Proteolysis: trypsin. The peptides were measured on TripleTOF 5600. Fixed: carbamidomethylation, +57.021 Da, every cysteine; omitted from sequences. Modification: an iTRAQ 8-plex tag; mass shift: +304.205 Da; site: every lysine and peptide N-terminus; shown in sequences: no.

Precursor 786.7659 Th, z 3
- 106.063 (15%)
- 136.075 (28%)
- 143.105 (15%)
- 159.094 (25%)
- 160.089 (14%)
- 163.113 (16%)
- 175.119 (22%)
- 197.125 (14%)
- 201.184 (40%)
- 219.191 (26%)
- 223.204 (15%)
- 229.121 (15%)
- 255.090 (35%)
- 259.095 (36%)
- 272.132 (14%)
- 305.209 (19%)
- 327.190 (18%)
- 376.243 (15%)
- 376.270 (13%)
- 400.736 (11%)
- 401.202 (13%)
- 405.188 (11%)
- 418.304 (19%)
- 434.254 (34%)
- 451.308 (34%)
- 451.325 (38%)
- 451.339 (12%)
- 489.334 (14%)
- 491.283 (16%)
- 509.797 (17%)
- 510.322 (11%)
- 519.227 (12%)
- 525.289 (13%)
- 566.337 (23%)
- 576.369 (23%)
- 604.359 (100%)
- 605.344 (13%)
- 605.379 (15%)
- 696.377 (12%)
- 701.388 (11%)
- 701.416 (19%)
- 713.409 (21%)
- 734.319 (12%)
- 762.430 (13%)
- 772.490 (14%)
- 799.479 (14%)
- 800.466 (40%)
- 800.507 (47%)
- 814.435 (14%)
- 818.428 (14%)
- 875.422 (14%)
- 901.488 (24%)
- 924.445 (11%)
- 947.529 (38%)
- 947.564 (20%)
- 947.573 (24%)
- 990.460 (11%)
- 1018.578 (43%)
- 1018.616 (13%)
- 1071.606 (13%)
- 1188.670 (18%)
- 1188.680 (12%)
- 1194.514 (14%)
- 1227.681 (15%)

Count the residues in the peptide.
Peptide length = 17 residues.

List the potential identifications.
EGLPVFAIGVGLSTFDK
Est. probability: 99%
Lower-ranked matches: none found

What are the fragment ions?
305.209 = whole tag; 434.254 = b1; 451.325 = y1; 491.283 = b2; 566.337 = y2; 576.369 = a3; 604.359 = b3; 605.344 = y9-H2O++; 696.377 = y3-NH3; 701.416 = b4; 713.409 = y3; 772.490 = a5; 800.466 = b5; 814.435 = y4; 901.488 = y5; 947.564 = b6; 1018.578 = b7; 1071.606 = y7; 1188.680 = b9; 1227.681 = y9